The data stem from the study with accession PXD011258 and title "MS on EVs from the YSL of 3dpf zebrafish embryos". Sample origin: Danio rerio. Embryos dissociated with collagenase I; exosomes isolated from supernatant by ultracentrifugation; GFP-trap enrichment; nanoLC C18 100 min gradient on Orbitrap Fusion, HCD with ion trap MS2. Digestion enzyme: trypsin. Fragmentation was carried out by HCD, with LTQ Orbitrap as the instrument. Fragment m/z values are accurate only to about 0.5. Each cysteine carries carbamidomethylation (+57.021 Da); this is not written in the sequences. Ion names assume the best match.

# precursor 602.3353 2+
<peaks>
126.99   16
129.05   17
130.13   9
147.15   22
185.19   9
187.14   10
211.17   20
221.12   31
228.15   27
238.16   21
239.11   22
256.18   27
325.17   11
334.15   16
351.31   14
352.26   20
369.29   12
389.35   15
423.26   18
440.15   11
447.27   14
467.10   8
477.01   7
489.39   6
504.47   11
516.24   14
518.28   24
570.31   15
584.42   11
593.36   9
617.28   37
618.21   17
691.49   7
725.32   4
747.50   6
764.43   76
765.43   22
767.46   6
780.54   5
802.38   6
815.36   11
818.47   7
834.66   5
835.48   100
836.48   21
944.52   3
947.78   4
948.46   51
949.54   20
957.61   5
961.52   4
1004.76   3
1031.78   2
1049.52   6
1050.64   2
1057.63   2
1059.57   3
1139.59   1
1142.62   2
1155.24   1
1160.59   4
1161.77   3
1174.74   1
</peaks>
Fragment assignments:
ion	m/z
y1 +K	147.15
y3 +IE	389.35
y4 +E	518.28
y5 +V	617.28
y6 +F	764.43
y7 +A	835.48
y8 +L	948.46
y9 +T	1049.52
b2 +[Delta:H(2)C(2)]-QT	256.18
b3 +L	369.29
b4 +A	440.15
b7 +FVE	815.36
b9 +IE	1057.63
y1-H2O	129.05
y6-NH3	747.50
y7-NH3	818.47
b2-H2O	238.16
b2-NH3	239.11
b3-H2O	351.31
b3-NH3	352.26
b4-NH3	423.26
b5-NH3	570.31
a1	126.99
a2	228.15
parent-H2O 2+	593.36
y5 M+1	618.21
y6 M+1	765.43
y7 M+1	836.48
y8 M+1	949.54
y9 M+1	1050.64
Interpretation: [Delta:H(2)C(2)]-QTLAFVEIEK
Probability correct: 75%
Also possible: anything else 25%
Neutral mass: 1202.656 Da